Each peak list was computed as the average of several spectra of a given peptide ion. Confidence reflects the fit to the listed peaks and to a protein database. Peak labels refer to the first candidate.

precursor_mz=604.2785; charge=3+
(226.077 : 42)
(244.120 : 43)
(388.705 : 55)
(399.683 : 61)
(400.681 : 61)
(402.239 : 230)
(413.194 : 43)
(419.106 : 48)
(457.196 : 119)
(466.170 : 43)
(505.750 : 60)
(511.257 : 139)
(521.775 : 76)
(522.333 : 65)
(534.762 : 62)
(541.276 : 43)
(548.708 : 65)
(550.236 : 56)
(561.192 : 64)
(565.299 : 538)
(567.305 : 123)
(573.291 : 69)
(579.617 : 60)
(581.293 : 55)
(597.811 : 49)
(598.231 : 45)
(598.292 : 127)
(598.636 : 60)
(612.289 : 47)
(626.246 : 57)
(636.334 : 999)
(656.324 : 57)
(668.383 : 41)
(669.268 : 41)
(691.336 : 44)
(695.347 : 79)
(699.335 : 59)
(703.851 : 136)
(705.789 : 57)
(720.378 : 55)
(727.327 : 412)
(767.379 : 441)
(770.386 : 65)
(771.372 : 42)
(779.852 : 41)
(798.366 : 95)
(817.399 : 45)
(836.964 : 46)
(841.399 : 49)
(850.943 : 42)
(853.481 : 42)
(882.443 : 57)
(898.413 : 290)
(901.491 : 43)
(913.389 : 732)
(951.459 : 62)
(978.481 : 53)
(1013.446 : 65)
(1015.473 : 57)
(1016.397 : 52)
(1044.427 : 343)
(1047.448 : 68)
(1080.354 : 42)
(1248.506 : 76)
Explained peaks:
399.683  b8(2+)
402.239  y4
457.196  b9(2+)
511.257  b5
565.299  y5
598.292  b6
636.334  y6
699.335  a7
727.327  b7
767.379  y7
798.366  b8
898.413  y8
913.389  b9
1013.446  y9
1044.427  b10
Matches:
#1 RGAPESEADMMAYVAGR	very high, 99%
Calculated monoisotopic mass: 1809.8138 Da | Share of listed intensity explained: 63% | Residues whose order the peaks leave open: R1-E5, V14-R17

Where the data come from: Sample from Zea mays. The technique used to fragment the peptides was CID.